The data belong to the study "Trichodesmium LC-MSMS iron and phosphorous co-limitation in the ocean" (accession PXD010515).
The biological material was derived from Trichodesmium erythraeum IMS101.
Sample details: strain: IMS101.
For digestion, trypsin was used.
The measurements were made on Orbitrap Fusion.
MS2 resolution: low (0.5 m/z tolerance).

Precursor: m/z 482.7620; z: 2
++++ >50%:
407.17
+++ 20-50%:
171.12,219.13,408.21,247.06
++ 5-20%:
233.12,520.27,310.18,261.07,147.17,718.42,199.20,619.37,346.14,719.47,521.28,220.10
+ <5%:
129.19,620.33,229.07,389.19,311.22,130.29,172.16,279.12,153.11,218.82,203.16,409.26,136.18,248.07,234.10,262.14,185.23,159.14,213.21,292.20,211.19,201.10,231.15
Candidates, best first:
1. DMVVIPYK, 99%
PTMs: none
Calculated mass: 963.5099 Da
Bond coverage: 6 of 7
Precursor neutral mass: 963.509 Da
Order not fixed by the main ion series: D1-M2
Peak assignments: Y immonium at 136.18, y_1 at 147.17, a_2 at 219.13, b_2-H2O at 229.07, b_2 at 247.06, y_4(2+) at 261.07, y_2-H2O at 292.20, y_2 at 310.18, b_3 at 346.14, y_3-H2O at 389.19, y_3 at 407.17, y_3+i at 408.21, y_4 at 520.27, y_4+i at 521.28, y_5 at 619.37, y_5+i at 620.33, y_6 at 718.42, y_6+i at 719.47